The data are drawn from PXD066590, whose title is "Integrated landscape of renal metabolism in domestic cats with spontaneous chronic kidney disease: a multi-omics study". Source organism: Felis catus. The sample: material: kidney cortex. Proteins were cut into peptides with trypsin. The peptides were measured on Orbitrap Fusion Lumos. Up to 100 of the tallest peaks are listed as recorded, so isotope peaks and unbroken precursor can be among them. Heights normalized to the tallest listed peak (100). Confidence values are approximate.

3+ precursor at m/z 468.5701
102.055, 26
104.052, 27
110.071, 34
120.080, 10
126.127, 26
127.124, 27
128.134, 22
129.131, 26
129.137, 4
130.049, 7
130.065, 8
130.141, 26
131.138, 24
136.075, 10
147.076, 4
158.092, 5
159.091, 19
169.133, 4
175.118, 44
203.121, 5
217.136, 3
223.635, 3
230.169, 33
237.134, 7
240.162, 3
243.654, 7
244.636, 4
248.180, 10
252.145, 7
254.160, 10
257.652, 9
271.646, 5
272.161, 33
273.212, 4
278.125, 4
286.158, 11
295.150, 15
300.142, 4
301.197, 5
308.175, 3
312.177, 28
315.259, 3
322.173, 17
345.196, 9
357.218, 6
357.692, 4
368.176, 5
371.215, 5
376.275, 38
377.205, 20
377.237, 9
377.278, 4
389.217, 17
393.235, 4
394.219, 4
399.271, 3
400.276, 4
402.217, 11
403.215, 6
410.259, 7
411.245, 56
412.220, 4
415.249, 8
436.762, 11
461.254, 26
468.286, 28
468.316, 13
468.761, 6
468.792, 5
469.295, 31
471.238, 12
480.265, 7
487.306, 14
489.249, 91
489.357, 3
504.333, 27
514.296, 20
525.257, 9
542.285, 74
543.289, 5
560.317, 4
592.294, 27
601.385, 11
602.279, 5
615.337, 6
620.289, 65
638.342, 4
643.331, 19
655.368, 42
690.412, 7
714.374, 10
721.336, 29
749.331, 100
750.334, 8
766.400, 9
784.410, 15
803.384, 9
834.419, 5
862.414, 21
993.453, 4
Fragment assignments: y1 175.118; y2 312.177; y3 411.245; y4 542.285; y4(2+) 271.646; y5 655.368; y6 784.410; b1 345.196; b2 402.217; b3 489.249; b4 620.289; b5 749.331; b6 862.414; b7 993.453; y1-NH3 158.092; y2-NH3 295.150; y3-H2O 393.235; y3-NH3 394.219; y4-NH3 525.257; y5-NH3 638.342; y6-H2O 766.400; b3-H2O 471.238; b4-H2O 602.279; a3 461.254; a4 592.294; a5 721.336; a6 834.419; VH internal 237.134; MVH internal 368.176; immonium E 102.055; immonium M 104.052; immonium H 110.071; tag ion 230.169; reporter 126.127; reporter 127.124; reporter 128.134; reporter 129.131; reporter 129.137; reporter 130.141; reporter 131.138; y4 13C 543.289; b5 13C 750.334
Possible identities:
1. (+229.16)-DGSMELMVHR (prob. 99%)
Chemical formula: C55[13C]4H99N16[15N]O18S2; Theoretical neutral mass: 1402.6900 Da; Precursor error: -1.1 ppm; Intensity explained: 64%; Cleavages seen: 9 of 9; Protein match: Lysosomal alpha-mannosidase (MAN2B1, O46432); Measured neutral mass: 1402.688 Da; Residues the ladder does not order: none